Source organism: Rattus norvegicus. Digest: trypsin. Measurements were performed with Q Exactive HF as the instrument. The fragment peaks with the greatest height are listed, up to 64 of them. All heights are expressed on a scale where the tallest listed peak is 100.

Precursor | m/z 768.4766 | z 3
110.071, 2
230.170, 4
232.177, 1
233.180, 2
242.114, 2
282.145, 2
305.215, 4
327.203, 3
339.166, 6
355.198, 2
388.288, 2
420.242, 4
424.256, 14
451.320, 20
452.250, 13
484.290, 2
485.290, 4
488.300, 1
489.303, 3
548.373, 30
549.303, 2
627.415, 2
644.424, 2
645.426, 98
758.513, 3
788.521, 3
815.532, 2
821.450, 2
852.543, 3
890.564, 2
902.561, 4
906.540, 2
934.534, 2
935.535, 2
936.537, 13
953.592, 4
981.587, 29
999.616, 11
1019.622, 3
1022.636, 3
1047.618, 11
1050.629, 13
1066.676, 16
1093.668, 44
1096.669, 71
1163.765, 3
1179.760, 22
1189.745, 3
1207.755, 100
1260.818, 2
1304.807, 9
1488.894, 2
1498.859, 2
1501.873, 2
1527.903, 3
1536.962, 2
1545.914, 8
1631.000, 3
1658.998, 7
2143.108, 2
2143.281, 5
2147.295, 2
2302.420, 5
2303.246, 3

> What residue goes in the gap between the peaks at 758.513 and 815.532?
Here the gap is 57.019, a match for glycine (G) with its residue mass of 57.021.

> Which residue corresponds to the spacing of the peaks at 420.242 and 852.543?
The separation is 432.301, consistent with lysine (K) with a TMTpro tag at residue mass 432.302.

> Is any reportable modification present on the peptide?
Yes, namely a TMTpro tag on the N-terminus, a TMTpro tag on K2 and a TMTpro tag on K13.

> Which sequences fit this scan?
(tmtpro)-DK(tmtpro)ELLPPSGLPPK(tmtpro)
Confidence: 99%
Also possible: none close

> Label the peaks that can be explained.
242.114: internal-PSG, 282.145: internal-PPS, 305.215: whole tag, 339.166: internal-PPSG, 355.198: internal-PSGL, 420.242: b1+, 451.320: y1+, 452.250: internal-PPSGL, 548.373: y2+, 549.303: internal-PPSGLP, 627.415: y3-H2O+, 645.426: y3+, 758.513: y4+, 788.521: internal-K(tmtpro)ELL, 815.532: y5+, 852.543: b2+, 902.561: y6+, 953.592: a3+, 981.587: b3+, 999.616: y7+, 1096.669: y8+, 1179.760: a5+, 1189.745: b5-H2O+, 1207.755: b5+, 1304.807: b6+, 1488.894: b8+, 1527.903: b9-H2O+, 1545.914: b9+, 1631.000: a10+, 1658.998: b10+

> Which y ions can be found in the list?
y1, y2, y3, y4, y5, y6, y7 and y8.

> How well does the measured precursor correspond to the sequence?
Theory gives m/z 768.4767; the error is then -0.1 ppm.

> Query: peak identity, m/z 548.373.
It is y2+ at m/z 548.373: the last 2 residues (PK), charge 1+.